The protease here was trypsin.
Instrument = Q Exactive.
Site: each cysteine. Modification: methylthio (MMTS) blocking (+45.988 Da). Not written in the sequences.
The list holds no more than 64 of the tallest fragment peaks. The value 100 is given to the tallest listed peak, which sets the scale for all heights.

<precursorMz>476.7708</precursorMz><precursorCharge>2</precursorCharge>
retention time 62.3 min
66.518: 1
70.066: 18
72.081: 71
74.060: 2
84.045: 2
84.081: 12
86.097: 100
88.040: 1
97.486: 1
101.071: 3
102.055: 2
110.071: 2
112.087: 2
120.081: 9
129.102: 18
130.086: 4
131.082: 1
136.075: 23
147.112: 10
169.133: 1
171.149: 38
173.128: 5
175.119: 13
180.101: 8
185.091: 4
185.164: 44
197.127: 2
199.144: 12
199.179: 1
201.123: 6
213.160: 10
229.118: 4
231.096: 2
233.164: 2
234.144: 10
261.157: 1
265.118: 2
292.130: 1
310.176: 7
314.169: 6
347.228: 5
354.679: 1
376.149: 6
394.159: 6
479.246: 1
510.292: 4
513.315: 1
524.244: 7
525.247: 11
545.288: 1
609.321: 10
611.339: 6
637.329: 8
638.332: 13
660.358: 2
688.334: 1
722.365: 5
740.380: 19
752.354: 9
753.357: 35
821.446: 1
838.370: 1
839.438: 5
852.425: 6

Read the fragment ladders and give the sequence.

The precursor has m/z 476.7708 and charge 2+, which gives a neutral mass of 951.527 Da.

y series, read from the C-terminus, starting from water plus a proton (19.018):
y1 147.112: +128.094 = K
y2 234.144: +87.032 = S
y3 347.228: +113.084 = L/I
y4 510.292: +163.064 = Y
y5 611.339: +101.047 = T
y6 740.380: +129.041 = E
Final y -> MH+: 212.15 = possibly L/I + V (order not shown)

The steps fix (212.15 Da)ETYLSK, where a mass stands for residues that they leave open. Read L as L or I.

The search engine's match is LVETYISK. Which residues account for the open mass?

212.15 = LV (calculated 212.152)
Whole peptide: calculated 951.528 Da, measured 951.527.

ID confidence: 99%
Explained peaks: 72.081 immonium V, 74.060 immonium T, 84.045 immonium E-H2O, 84.081 immonium K-NH3, 86.097 immonium L/I, 102.055 immonium E, 129.102 y1-H2O, 130.086 y1-NH3, 136.075 immonium Y, 147.112 y1, 173.128 internal-IS-CO, 185.164 a2, 201.123 internal-IS, 213.160 b2, 229.118 internal-VE, 231.096 internal-ET, 234.144 y2, 265.118 internal-TY, 347.228 y3, 376.149 internal-ETY-H2O, 394.159 internal-ETY, 510.292 y4, 611.339 y5, 722.365 y6-H2O, 740.380 y6, 821.446 y7-H2O